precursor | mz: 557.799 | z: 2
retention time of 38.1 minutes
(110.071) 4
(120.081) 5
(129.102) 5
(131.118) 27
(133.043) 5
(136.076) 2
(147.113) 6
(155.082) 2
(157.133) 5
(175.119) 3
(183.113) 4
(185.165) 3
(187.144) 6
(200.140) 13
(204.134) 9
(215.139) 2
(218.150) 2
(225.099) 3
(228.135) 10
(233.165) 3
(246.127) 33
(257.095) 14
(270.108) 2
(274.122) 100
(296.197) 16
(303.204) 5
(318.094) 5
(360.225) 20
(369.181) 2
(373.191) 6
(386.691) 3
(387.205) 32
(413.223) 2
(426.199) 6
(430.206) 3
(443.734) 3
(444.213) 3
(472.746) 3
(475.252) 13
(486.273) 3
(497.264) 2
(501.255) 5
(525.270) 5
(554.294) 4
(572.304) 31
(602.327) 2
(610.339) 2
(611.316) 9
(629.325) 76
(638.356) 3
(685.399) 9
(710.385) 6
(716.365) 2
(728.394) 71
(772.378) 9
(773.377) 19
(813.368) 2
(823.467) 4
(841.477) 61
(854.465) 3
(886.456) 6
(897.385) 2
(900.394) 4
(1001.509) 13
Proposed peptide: IC(+57.02)IVGPN(+0.98)GVGK, probability 99%
Modifications: carbamidomethylation on C2 and deamidation on N7 | Monoisotopic mass: 1113.5852 Da | Matched intensity: 68% | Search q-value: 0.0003 | From protein: ATP-binding cassette sub-family F member 1 (Abcf1, Q6P542) | Protein's organism: Mus musculus | Neutral mass: 1113.583 Da | Order not shown by the fragments: none
Peak assignments: 147.113 y1; 204.134 y2; 303.204 y3; 360.225 y4; 475.252 y5; 572.304 y6; 629.325 y7; 728.394 y8; 841.477 y9; 1001.509 y10; 501.255 y10^2; 274.122 b2; 387.205 b3; 486.273 b4; 129.102 y1-H2O; 246.127 a2; 155.082 int(GP); 270.108 int(GPN(+0.98)); 373.191 int(C(+57.02)IV); 426.199 int(PN(+0.98)GVG); 133.043 imm(C(cam))

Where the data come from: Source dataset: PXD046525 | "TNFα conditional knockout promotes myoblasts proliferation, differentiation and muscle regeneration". Derived from Mus musculus. The study asks how loss of TNFα in muscle affects myoblast differentiation and which proteins in the TNFα pathway change. Primary myoblasts from floxed control and TNFα conditional knockout mice were differentiated for 2 days, and their nuclear and cytoplasmic proteins were profiled separately. Experimental condition: material: primary myoblasts; genotype: floxed control (Tnf flox); time: 2 days differentiation; extract: nuclear protein fraction. Proteins were proteolysed with trypsin. Instrument: Orbitrap Exploris 480, HCD.